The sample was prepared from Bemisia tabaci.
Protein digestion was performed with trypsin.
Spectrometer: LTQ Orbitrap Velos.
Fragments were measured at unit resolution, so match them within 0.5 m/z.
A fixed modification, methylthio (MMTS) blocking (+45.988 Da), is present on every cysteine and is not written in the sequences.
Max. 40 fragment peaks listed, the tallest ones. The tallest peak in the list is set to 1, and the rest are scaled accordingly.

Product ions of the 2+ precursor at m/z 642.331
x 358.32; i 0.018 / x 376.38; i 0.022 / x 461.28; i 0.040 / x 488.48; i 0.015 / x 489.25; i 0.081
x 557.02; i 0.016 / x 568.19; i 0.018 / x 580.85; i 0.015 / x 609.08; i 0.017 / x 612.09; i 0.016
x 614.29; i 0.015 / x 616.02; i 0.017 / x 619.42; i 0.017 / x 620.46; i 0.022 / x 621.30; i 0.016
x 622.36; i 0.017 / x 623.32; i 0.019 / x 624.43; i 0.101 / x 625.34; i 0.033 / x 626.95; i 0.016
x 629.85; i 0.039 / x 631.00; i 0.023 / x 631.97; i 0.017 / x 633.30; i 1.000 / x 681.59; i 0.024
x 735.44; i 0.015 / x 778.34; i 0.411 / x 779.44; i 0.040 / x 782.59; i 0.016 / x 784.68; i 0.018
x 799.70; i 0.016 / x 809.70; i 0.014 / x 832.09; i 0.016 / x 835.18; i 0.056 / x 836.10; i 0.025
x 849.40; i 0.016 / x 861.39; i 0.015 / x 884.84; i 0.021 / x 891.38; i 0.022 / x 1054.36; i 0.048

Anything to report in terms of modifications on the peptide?
None.

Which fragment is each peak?
489.25 is b4-NH3, 633.30 is precursor-H2O²⁺, 778.34 is y6, 779.44 is y6+i, 891.38 is y7, 1054.36 is y8

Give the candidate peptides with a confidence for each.
QTYLPLEYEK
Assignment confidence: 0.98

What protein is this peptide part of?
Small ribosomal subunit protein mS38 (BEMITA_LOCUS9988, A0A9P0AGN7), residues 193 to 202.

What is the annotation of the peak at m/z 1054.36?
m/z 1054.36 = y8; the last 8 residues (YLPLEYEK), charge 1+.